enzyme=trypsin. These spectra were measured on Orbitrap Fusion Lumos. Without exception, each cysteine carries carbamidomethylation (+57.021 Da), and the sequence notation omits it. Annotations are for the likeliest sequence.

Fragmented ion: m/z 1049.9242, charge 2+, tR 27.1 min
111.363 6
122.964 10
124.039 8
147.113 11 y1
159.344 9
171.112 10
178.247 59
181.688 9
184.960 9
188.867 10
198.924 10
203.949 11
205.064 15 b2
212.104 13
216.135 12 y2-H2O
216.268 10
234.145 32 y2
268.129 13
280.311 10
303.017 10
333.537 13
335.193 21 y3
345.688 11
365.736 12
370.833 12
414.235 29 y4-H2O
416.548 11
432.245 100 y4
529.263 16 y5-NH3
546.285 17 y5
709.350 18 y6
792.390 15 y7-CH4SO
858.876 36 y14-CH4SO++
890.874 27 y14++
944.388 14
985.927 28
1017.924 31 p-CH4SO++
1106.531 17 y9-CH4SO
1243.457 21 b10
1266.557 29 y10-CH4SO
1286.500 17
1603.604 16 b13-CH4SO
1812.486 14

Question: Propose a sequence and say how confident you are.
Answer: GM[Oxidation]NPDTHCWQM[Oxidation]YNPTSK
Certainty: 99%